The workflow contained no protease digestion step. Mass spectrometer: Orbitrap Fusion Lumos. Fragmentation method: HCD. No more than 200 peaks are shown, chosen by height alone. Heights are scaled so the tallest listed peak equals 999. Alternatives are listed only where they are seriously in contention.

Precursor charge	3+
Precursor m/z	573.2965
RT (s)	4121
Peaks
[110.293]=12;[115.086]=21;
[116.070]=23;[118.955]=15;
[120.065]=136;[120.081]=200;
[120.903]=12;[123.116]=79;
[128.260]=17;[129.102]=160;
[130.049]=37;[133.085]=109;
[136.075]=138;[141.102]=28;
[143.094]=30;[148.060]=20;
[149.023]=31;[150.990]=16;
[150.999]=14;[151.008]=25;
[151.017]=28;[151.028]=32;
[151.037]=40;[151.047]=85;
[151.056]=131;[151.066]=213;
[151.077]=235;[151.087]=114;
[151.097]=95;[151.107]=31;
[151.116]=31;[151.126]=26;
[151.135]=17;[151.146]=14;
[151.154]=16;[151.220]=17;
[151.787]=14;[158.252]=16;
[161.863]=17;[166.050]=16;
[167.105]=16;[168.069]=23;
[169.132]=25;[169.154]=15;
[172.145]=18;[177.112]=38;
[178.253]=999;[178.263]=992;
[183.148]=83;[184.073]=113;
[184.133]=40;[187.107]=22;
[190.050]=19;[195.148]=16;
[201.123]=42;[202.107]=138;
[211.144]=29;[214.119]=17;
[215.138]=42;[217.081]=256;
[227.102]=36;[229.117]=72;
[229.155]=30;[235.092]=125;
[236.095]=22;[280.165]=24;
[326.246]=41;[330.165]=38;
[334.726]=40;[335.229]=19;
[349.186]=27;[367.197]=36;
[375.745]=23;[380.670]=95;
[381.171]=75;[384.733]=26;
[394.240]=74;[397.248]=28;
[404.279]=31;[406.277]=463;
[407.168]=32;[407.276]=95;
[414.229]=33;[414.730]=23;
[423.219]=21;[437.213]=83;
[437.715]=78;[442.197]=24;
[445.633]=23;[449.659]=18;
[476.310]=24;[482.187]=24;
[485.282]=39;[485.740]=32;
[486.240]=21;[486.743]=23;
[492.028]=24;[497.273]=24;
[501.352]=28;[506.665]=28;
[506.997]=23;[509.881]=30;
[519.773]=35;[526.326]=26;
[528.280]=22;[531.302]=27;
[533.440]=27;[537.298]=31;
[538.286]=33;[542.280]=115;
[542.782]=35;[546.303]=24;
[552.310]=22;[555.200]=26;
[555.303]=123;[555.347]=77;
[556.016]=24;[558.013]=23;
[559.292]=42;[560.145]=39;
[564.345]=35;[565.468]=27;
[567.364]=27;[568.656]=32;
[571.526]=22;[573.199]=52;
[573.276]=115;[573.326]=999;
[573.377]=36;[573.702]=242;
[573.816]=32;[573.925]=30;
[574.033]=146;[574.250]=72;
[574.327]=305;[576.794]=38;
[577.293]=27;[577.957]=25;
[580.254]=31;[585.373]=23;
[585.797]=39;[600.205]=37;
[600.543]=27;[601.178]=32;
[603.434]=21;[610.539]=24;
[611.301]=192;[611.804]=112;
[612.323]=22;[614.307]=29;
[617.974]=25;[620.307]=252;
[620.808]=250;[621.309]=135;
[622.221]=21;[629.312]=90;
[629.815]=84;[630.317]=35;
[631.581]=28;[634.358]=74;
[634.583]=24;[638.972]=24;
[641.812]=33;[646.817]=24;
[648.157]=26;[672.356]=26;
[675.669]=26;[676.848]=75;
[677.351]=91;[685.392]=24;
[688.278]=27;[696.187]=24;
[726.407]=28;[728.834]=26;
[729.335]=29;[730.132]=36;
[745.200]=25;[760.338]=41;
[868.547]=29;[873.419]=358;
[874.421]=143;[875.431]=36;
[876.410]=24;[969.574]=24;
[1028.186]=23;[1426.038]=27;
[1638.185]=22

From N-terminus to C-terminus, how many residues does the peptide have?
It has 15 residues.

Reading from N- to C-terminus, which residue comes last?
The residue is threonine (T).

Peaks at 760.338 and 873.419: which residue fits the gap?
The separation is 113.081, consistent with leucine or isoleucine (L/I) at residue mass 113.084.

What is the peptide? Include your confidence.
DTSRHYLPLSSILDT, probability 99%

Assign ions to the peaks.
y1 120.065, Y immonium 136.075, b2 217.081, y2 235.092, y2 M+1 236.095, y3-18 330.165, b6^2 380.670, b6^2 M+1 381.171, b7^2 437.213, b7^2 M+1 437.715, b8^2 485.740, b8^2 M+1 486.240, b8^2 M+2 486.743, b9^2 542.280, b9^2 M+1 542.782, b10-18^2 576.794, b10-18^2 M+1 577.293, b10^2 585.797, b11-18^2 620.307, b11-18^2 M+1 620.808, b11-18^2 M+2 621.309, b11^2 629.312, b11^2 M+1 629.815, b11^2 M+2 630.317, b12-18^2 676.848, b12-18^2 M+1 677.351, b6 760.338, b7 873.419, b7 M+1 874.421, b7 M+2 875.431

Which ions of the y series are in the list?
y1 and y2.

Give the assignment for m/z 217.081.
m/z 217.081 is identified as b2, representing the first 2 residues (DT), charge 1+.

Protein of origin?
Beta-hexosaminidase subunit alpha (HEXA, P06865), residues 175 to 189.